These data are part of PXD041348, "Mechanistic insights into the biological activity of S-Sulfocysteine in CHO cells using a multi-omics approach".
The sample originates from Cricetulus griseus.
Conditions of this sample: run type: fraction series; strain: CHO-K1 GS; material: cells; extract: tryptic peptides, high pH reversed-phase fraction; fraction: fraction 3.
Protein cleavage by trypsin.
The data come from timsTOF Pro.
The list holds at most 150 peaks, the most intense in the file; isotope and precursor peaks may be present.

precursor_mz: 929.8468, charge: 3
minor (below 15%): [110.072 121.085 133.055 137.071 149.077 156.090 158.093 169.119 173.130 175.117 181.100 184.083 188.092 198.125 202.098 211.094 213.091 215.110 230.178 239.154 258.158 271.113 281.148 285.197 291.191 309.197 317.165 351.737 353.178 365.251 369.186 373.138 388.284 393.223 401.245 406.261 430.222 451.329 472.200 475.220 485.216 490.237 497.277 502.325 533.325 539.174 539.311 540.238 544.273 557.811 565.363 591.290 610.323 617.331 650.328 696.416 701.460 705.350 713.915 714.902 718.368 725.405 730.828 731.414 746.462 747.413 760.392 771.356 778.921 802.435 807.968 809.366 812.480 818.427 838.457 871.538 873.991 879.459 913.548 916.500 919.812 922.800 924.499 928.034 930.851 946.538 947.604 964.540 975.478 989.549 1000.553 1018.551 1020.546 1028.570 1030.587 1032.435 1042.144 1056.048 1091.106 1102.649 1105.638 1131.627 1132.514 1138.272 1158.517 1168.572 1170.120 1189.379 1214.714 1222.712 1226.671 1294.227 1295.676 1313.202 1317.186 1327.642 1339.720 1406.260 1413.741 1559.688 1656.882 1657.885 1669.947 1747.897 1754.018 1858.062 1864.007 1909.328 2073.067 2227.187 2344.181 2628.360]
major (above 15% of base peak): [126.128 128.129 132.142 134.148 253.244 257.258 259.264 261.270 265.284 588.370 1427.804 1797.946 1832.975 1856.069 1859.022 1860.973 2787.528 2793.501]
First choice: (tmtpro)-GNNDILSITQPDIIC(cam)QIHK(tmtpro)
Probability: 90%
Also possible: none
Mods: a TMTpro tag on the N-terminus, carbamidomethylation on C15 and a TMTpro tag on K19
Calculated mass: 2786.5246 Da
Error: -2.2 ppm
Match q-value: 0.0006
Measured neutral mass: 2786.519 Da
Residues the ladder does not order: G1-D4, L6-S7, T9-Q10, P11-I13, C15-Q16, H18-K19
Peak labels: 110.072: immonium H | 126.128: reporter ion | 128.129: reporter ion | 132.142: reporter ion | 134.148: reporter ion | 588.370: y(2) | 701.460: y(3) | 705.350: b(4) | 812.480: y(4)-NH3 | 818.427: b(5) | 989.549: y(5) | 1000.553: b(7)-H2O | 1018.551: b(7) | 1091.106: y(16)-NH3 2+ | 1102.649: y(6) | 1131.627: b(8) | 1427.804: y(9) | 1656.882: y(11) | 1657.885: y(11) iso1 | 2787.528: prec